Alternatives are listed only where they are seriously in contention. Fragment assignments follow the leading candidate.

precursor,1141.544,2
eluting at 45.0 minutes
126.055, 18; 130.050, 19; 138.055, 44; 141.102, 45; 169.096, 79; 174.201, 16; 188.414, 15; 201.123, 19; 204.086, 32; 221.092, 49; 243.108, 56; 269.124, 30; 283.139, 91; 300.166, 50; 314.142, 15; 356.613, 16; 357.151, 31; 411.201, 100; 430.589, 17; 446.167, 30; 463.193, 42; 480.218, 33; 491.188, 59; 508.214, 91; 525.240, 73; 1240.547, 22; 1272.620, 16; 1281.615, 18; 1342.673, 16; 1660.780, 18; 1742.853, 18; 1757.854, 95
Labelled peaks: y12 1342.673, y15 1660.780, y16 1757.854, b2 169.096, b3 283.139, b4 411.201, b5 525.240, b12 1281.615, b5-NH3 508.214, a2 141.102, internal SI 201.123, internal NQ 243.108, internal NPG 269.124, internal NQN 357.151
Match: PANQNPGNFANRPQEEVESIA (strong)
Modifications: none; Molecular formula: C96H148N30O35; Theoretical neutral mass: 2281.0723 Da; Share of listed intensity explained: 60%; Bonds covered: 7 of 20; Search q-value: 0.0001; From protein: Conidiation-specific protein (Con-10), putative (AFUA_6G03210, Q4WD20); Cleavage: one end was not made by the enzyme; Stretches of unproven order: P1-A2, G7-F9, A10-R12, P13-A21

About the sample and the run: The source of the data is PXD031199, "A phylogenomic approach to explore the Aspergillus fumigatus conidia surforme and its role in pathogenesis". Trypsin shaving of the conidial surface of four Aspergillus species (A. fumigatus, A. fischeri, A. oerlinghausenensis, A. lentulus) in resting and swollen (4 h germinated) conidia. The aim is to find surface proteins unique to A. fumigatus. Three biological replicates per species. Sample conditions: material: conidial surface peptides (trypsin shaving); medium: potato dextrose agar. Digestion: trypsin. The spectra were recorded on Q Exactive HF.